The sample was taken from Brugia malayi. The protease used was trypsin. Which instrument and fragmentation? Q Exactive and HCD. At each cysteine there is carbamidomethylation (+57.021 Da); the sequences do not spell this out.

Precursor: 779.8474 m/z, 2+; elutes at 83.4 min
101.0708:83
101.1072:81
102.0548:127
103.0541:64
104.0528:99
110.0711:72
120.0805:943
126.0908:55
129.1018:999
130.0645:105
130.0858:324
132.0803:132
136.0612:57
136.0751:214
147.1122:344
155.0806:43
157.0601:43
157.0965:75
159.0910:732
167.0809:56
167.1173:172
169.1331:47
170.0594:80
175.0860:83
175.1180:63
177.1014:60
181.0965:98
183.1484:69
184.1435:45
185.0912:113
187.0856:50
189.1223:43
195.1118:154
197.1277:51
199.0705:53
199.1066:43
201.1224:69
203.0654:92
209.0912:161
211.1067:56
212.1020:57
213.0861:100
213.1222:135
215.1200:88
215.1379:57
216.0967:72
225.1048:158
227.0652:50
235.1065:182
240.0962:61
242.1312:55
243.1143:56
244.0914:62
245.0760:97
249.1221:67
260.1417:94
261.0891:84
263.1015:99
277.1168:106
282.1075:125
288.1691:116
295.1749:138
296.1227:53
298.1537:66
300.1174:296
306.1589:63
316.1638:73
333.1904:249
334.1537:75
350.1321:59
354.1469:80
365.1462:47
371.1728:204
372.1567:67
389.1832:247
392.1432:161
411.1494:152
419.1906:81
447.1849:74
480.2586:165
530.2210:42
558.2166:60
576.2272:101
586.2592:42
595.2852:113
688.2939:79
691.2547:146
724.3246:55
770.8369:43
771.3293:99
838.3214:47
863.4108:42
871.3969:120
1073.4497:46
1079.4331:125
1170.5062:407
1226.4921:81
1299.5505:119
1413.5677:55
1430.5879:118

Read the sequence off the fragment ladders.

The precursor ion at m/z 779.8474 carries charge 2+, so its neutral mass is 1557.680 Da.

The y ions, taken from the C-terminus, build up from water plus a proton (19.018):
y1 147.1122: +128.0944 = K
y2 333.1904: +186.0782 = W
y3 480.2586: +147.0682 = F
y4 595.2852: +115.0266 = D
y5 724.3246: +129.0394 = E
y6 871.3969: +147.0723 = F
y8 1073.4497: +202.0528 = possibly D + S
y9 1170.5062: +97.0565 = P
y10 1299.5505: +129.0443 = E
y11 1430.5879: +131.0374 = M
Interval from the last y ion to the full peptide (MH+): 128.10 = K

Series: b; read from: N-terminus; start: a proton (1.007):
b2 260.1417: +259.1344 = possibly K + M
b3 389.1832: +129.0415 = E
b? 688.2939: +299.1107 = a stretch of undetermined residues
b? 1079.4331: +391.1392 = a stretch of undetermined residues
b? 1226.4921: +147.0590 = F
Remaining mass between the last b ion and MH+ - H2O: 314.18 = possibly K + W

Combined: KMEP<202.0528>FEDFWK. These steps give only the mass of each gap.

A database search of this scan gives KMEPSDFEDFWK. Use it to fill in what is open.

202.0528 = SD (calculated 202.059)
Its calculated mass is 1557.681 Da, and the precursor gives 1557.680.

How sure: 99%
Marked peaks:
a1: 101.1072
Imm-E: 102.0548
Imm-M: 104.0528
Imm-F: 120.0805
y1-H2O: 129.1018
y1-NH3: 130.0858
y1: 147.1122
internal-PS-CO: 157.0965
Imm-W: 159.0910
internal-PS-H2O: 167.0809
internal-PS: 185.0912
internal-SD: 203.0654
internal-ED-H2O: 227.0652
internal-DF-CO: 235.1065
b2-H2O: 242.1312
b2-NH3: 243.1143
internal-ED: 245.0760
internal-FE-CO: 249.1221
b2: 260.1417
internal-ME: 261.0891
internal-DF: 263.1015
internal-FE: 277.1168
internal-PSD-H2O: 282.1075
internal-PSD: 300.1174
internal-FW-CO: 306.1589
y2-NH3: 316.1638
y2: 333.1904
internal-FW: 334.1537
internal-SDF: 350.1321
b3-H2O: 371.1728
b3-NH3: 372.1567
b3: 389.1832
internal-DFE: 392.1432
internal-PSDF: 447.1849
y3: 480.2586
internal-PSDFE: 576.2272
y4: 595.2852
b6: 688.2939
internal-PSDFED: 691.2547
y5: 724.3246
precursor-H2O^2: 770.8369
precursor-NH3^2: 771.3293
y6: 871.3969
y8: 1073.4497
b9: 1079.4331
y9: 1170.5062
b10: 1226.4921
y10: 1299.5505
y11-NH3: 1413.5677
y11: 1430.5879